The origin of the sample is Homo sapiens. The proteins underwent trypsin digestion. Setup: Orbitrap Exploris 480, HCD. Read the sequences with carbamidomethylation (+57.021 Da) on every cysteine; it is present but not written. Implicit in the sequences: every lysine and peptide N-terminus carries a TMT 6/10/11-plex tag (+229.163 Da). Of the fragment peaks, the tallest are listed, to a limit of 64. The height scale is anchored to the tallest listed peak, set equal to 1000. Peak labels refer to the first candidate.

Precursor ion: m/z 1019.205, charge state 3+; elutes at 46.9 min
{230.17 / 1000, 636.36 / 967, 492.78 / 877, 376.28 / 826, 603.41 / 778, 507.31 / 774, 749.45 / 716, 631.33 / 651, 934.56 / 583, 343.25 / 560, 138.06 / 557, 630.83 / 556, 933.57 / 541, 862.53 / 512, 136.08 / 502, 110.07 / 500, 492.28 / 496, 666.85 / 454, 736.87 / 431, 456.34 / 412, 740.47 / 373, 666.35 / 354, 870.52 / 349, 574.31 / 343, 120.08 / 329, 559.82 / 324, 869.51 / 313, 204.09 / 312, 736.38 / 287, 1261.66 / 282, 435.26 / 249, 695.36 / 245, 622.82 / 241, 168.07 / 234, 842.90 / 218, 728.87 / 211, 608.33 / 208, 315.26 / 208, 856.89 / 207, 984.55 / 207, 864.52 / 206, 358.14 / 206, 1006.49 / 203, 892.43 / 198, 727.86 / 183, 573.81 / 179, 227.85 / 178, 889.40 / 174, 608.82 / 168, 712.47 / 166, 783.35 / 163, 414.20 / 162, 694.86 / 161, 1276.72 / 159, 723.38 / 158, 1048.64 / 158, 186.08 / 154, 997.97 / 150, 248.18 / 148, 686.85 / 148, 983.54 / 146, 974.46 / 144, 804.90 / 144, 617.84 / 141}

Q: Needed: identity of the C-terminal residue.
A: Lysine, i.e. K.

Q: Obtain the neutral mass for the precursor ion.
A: First m/z − 1.00728, then × 3: 3054.593 Da.

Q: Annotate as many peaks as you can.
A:
| m/z | ion |
|---|---|
| 376.28 | y1 |
| 507.31 | y2 |
| 636.36 | y3 |
| 749.45 | y4 |
| 862.53 | y5 |
| 933.57 | y6 |
| 343.25 | b1 |
| 456.34 | b2 |
| 603.41 | b3 |
| 740.47 | b4 |
| 869.51 | b5 |
| 435.26 | b5++ |
| 983.54 | b6 |
| 492.28 | b6++ |
| 573.81 | b7++ |
| 630.83 | b8++ |
| 666.35 | b9++ |
| 694.86 | b10++ |
| 736.38 | b11-H2O++ |
| 736.87 | b11-NH3++ |
| 315.26 | a1 |
| 712.47 | a4 |
| 358.14 | internal-QND |
| 414.20 | internal-NDIA |
| 110.07 | H immonium |
| 120.08 | F immonium |
| 136.08 | Y immonium |
| 230.17 | cleaved tag |
| 631.33 | b8++ isotope |
| 666.85 | b9++ isotope |
| 695.36 | b10++ isotope |
| 870.52 | b5 isotope |
| 934.56 | y6 isotope |

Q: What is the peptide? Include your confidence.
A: {"IIFHENYNAGTYQNDIALIEMK": "secure"}

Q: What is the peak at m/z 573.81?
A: Peak at m/z 573.81, assigned b7++: the first 7 residues (IIFHENY), charge 2+.

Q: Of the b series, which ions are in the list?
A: b1, b2, b3, b4, b5, b6, b7, b8, b9 and b10.

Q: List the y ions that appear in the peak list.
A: y1, y2, y3, y4, y5 and y6.

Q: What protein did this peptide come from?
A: Complement factor I (CFI, P05156), residues 415 to 436.